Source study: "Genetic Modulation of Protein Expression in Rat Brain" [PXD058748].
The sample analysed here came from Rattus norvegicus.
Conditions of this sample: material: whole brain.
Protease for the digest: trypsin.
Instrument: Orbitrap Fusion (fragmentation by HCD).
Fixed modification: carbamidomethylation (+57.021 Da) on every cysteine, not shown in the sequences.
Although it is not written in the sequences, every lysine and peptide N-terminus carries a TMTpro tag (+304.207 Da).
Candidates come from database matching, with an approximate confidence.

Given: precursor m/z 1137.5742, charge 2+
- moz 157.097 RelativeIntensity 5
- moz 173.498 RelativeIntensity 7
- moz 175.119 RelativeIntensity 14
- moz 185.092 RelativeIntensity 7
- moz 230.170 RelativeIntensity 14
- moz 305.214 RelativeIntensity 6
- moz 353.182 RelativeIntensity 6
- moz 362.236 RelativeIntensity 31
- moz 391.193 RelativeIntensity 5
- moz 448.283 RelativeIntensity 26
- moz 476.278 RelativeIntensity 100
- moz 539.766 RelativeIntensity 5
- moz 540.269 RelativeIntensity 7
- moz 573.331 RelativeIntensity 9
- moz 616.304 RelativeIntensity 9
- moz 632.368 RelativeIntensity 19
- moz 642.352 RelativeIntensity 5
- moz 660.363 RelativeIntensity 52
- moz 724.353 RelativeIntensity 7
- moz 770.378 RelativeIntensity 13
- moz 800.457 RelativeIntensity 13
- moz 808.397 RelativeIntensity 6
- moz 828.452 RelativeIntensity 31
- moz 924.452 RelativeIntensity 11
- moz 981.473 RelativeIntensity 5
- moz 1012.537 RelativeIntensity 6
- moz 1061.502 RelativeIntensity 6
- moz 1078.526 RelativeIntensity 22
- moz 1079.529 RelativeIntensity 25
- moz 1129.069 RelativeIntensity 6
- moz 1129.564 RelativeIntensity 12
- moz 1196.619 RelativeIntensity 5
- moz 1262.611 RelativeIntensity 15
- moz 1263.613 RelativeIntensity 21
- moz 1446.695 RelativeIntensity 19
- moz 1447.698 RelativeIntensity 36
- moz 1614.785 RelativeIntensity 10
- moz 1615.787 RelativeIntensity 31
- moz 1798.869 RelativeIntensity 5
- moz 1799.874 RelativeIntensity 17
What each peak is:
175.119: y1
391.193: y3
616.304: y6
770.378: y8
924.452: y10
981.473: y11
1078.526: y12
539.766: y12++
1262.611: y14
1446.695: y16
1614.785: y18
1798.869: y20
362.236: b1
476.278: b2
573.331: b3
660.363: b4
828.452: b6
1012.537: b8
1196.619: b10
1061.502: y12-NH3
642.352: b4-H2O
448.283: a2
632.368: a4
800.457: a6
1129.069: precursor-NH3++
157.097: internal PS-CO
185.092: internal PS
353.182: internal PSPA
305.214: whole tag
1079.529: y12 M+1
1129.564: precursor-NH3++ M+1
1263.613: y14 M+1
Call: GNPSPAPSPSPGPGPGPGASER
Match confidence: very strong
PTMs: only the fixed ones | Error: -1.0 ppm | Matched intensity: 81% | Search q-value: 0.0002 | Protein's organism: Rattus norvegicus | Residues the ladder does not order: P5-A6, P7-S8, P9-S10, P13-G14, P15-G16, P17-A19, S20-E21